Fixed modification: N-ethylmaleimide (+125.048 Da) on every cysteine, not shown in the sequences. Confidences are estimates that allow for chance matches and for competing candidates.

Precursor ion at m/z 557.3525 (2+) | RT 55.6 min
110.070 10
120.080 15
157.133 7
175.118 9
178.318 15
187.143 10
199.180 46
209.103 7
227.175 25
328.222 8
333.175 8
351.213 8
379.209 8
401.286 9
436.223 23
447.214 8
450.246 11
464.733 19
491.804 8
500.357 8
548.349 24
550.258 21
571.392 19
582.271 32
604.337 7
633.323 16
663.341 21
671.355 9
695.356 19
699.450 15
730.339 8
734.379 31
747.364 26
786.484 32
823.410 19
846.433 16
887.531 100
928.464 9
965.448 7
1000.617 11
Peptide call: ILTSQAVLIR
Est. probability: 0.99
Modified residues: none
Explained intensity: 45%
Backbone bonds with an ion: 8 of 9
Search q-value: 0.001
Neutral mass: 1112.690 Da
Termini: one end was not made by the enzyme
Order not fixed by the main ion series: none
Fragment ions: 887.53: y8, 199.18: a2, 786.48: y7, 227.18: b2, 548.35: prec-18^2, 571.39: y5, 699.45: y6, 1000.62: y9, 175.12: y1, 401.29: y3, 500.36: y4, 328.22: b3, 491.80: y9-18^2

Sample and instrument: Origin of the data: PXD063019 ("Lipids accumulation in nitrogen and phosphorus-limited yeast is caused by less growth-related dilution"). Species listed for the study: Yarrowia lipolytica and Rhodotorula toruloides. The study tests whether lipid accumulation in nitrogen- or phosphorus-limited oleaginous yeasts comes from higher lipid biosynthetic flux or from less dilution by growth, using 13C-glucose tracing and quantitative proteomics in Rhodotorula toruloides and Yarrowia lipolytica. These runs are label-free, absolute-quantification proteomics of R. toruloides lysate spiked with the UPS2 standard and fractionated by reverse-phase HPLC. Recorded for this sample: strain: IFO0880; material: cells; method: label-free data-dependent acquisition, Orbitrap Fusion Lumos. The proteins underwent trypsin digestion. Fragmentation used: HCD.